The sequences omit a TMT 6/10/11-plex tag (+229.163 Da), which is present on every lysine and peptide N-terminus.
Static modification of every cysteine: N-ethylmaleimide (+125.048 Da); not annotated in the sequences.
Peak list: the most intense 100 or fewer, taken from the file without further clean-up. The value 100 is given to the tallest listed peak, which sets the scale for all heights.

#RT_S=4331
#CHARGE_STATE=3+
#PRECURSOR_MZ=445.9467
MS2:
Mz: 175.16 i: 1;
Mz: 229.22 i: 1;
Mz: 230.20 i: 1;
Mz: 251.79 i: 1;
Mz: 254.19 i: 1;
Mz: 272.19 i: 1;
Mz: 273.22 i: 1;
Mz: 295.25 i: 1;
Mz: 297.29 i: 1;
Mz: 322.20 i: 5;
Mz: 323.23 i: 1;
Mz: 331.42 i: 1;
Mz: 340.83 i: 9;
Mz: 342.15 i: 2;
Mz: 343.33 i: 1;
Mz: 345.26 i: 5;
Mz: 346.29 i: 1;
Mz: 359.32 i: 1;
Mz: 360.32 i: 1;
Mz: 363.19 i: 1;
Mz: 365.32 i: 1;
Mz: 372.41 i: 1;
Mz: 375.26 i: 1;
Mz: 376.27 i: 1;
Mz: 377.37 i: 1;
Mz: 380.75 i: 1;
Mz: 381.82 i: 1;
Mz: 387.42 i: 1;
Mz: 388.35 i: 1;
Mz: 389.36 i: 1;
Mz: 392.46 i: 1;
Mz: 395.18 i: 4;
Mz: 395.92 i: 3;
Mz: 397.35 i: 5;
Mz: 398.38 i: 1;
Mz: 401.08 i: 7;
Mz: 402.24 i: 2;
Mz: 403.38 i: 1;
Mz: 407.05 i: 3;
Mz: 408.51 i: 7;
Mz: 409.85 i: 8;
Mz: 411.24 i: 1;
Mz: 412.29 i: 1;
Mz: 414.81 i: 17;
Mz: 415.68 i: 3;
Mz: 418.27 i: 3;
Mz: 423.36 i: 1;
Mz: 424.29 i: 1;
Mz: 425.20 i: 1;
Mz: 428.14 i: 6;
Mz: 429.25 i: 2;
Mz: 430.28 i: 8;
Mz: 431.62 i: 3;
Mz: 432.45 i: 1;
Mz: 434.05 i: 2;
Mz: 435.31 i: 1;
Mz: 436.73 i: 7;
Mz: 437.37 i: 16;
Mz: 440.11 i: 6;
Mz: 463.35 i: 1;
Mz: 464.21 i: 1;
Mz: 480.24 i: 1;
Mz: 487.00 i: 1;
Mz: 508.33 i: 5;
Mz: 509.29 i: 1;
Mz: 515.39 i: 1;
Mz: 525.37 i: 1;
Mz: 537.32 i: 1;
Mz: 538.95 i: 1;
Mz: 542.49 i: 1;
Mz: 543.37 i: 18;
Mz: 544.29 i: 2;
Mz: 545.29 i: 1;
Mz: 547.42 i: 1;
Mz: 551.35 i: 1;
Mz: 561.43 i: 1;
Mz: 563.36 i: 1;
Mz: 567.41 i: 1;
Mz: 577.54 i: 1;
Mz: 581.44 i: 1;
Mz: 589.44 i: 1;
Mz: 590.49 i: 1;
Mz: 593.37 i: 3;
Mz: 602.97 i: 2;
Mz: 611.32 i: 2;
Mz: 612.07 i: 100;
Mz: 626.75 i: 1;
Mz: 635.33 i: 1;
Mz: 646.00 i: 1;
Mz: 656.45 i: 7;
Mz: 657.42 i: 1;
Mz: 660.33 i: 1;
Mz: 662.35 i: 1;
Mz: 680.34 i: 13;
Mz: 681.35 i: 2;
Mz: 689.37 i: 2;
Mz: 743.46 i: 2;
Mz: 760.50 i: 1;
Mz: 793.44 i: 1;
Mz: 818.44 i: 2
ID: SIIVTVVYGR
Certainty: 75%
Lower-ranked matches: something else (25%)
Ions assigned: y3 at 395.18, y5 at 593.37, y7++ at 397.35, b2 at 430.28, b3 at 543.37, b5 at 743.46, p-H2O+++ at 440.11, b3 isotope at 544.29

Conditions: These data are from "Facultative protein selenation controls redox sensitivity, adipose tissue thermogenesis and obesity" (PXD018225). Species of origin: Mus musculus. Peptides were produced with trypsin as the protease. Precursors were fragmented using CID; instrument: LTQ Orbitrap Velos. The fragment scans are low resolution (about ±0.5 m/z).